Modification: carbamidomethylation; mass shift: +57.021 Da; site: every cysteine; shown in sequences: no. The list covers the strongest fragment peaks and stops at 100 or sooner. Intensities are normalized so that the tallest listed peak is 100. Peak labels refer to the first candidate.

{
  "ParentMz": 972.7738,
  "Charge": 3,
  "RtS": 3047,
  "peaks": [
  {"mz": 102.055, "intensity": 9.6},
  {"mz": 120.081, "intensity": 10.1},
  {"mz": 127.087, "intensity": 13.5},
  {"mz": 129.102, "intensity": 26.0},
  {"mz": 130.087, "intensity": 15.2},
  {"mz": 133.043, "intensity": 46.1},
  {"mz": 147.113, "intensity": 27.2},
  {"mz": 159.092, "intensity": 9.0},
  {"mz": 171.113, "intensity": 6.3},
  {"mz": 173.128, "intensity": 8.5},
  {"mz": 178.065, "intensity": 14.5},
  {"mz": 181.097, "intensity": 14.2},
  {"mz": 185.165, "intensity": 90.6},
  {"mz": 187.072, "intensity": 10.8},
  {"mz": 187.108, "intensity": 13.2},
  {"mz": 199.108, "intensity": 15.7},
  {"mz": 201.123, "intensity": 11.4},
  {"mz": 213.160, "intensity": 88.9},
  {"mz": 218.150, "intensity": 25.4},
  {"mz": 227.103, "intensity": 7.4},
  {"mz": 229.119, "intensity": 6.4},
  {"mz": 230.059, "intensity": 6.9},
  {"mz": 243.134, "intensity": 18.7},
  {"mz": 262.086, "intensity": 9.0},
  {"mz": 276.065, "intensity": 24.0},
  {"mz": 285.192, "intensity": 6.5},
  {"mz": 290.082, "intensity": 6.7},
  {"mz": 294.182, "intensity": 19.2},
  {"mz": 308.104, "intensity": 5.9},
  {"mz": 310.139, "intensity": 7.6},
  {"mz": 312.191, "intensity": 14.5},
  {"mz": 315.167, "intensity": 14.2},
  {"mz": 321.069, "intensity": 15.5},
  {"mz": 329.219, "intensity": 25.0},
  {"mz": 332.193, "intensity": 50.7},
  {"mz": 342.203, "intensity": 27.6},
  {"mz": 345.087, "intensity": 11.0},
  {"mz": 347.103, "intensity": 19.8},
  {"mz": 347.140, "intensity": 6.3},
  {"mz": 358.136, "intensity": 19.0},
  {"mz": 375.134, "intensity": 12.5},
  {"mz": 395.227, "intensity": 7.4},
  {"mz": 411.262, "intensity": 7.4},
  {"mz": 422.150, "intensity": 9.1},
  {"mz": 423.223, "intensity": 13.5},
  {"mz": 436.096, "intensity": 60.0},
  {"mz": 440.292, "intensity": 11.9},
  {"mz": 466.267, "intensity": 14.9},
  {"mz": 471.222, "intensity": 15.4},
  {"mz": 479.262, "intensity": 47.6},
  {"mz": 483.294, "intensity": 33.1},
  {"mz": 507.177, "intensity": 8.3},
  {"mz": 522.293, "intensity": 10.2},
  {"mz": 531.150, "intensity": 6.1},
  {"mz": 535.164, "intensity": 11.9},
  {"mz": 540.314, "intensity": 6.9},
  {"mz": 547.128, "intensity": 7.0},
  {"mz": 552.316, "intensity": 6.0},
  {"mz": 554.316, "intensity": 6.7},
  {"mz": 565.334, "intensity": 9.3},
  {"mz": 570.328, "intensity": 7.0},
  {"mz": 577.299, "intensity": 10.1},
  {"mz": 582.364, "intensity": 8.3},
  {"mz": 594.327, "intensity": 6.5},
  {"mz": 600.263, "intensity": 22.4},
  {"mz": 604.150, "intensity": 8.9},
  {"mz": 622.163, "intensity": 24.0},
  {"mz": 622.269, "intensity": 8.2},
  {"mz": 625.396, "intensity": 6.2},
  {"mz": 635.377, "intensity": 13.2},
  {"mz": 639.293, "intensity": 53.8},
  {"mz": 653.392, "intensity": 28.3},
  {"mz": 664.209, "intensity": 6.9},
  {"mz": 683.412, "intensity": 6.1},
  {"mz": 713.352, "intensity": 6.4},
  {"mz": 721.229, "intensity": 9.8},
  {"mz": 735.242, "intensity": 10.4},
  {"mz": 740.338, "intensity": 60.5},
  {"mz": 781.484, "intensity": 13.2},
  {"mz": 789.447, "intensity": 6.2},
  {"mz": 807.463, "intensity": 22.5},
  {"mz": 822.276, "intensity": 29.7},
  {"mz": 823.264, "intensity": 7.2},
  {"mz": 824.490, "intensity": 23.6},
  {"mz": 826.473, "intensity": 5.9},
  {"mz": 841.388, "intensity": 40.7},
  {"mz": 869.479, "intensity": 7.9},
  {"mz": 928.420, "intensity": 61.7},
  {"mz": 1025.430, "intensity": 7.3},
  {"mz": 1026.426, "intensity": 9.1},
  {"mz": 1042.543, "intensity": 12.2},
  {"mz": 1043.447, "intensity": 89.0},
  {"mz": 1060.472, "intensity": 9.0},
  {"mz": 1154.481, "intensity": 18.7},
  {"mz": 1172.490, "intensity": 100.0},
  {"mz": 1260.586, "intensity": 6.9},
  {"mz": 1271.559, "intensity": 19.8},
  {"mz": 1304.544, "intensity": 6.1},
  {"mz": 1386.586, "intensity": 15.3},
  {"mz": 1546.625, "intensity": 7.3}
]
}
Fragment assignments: 102.055 (imm(E)); 120.081 (imm(F)); 129.102 (y1-H2O); 130.087 (y1-NH3); 133.043 (imm(C(cam))); 147.113 (y1); 171.113 (int LG); 181.097 (int PT-H2O); 185.165 (a2); 187.072 (int GE); 199.108 (int PT); 201.123 (y2-NH3); 213.160 (b2); 218.150 (y2); 227.103 (int EP); 229.119 (int VE); 243.134 (int LE); 262.086 (int TC); 276.065 (int CD); 285.192 (int LK(+43.01)); 290.082 (int EC); 294.182 (int PTL-H2O); 308.104 (int CF); 312.191 (int PTL); 315.167 (y3-NH3); 321.069 (int CC); 332.193 (y3); 342.203 (b3); 347.103 (int GEC); 375.134 (int CDV); 422.150 (int CFN); 436.096 (int CCD); 479.262 (y4); 483.294 (int PTLK(+43.01)); 522.293 (b5-H2O); 535.164 (int CCDV); 570.328 (int PTLK(+43.01)S); 622.269 (y5-NH3); 625.396 (a6); 635.377 (b6-H2O); 639.293 (y5); 653.392 (b6); 683.412 (int PTLK(+43.01)SL); 740.338 (y6); 807.463 (b7-NH3); 824.490 (b7); 841.388 (y7); 928.420 (y8); 1025.430 (y9-H2O); 1026.426 (y9-NH3); 1043.447 (y9); 1154.481 (y10-H2O); 1172.490 (y10); 1271.559 (y11); 1386.586 (y12); 1546.625 (y13)
Putative IDs: {"VLEPTLK(+43.01)SLGECCDVEDSTTCFNAK": "90%"}
Mods: carbamylation on K7
Elemental formula: C120H194N32O46S3
Calculated monoisotopic mass: 2915.2987 Da
Matched intensity: 75%
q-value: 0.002
From protein: Vitamin D-binding protein (GC, P02774)
Protein positions: 364-388
Residues the ladder does not order: V1-L2, P4-L6, S8-C12

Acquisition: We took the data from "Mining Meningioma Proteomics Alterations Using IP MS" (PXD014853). Sample organism: Homo sapiens. Conditions of this sample: material: brain tumor tissue lysate; treatment: immunoprecipitation with anti-ANXA2 antibody; extract: ANXA2 immunoprecipitate, SDS-PAGE separated. The protease used was trypsin. For these measurements the instrument was Q Exactive and fragmentation was done by HCD.